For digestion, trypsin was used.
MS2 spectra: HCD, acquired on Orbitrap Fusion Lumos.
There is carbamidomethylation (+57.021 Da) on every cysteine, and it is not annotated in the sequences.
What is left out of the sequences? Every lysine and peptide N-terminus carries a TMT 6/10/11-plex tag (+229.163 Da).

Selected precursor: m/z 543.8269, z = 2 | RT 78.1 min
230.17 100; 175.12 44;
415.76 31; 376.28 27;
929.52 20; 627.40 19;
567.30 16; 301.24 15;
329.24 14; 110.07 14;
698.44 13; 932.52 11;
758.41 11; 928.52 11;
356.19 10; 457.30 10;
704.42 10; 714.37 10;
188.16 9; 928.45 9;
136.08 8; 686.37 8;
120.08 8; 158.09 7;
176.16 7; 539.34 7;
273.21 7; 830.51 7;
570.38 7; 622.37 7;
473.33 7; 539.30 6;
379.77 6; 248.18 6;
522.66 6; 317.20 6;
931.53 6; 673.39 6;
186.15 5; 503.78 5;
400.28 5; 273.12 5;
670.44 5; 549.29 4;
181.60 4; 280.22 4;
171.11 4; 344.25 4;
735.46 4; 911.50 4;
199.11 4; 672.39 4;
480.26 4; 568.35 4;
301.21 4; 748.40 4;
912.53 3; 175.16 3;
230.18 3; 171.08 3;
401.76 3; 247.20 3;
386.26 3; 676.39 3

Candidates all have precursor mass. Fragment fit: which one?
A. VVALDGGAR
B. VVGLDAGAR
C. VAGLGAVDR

C = VAGLGAVDR. A count of matched b and y ions gives 4 for A, 4 for B and 9 for C.

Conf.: 0.99
Fragment matches: 158.09 -> y1-NH3, 175.12 -> y1, 230.17 -> intact tag, 273.12 -> y2-NH3, 301.24 -> a1, 329.24 -> b1, 400.28 -> b2, 457.30 -> b3, 570.38 -> b4, 627.40 -> b5, 670.44 -> a6, 698.44 -> b6, 758.41 -> y8, 912.53 -> b8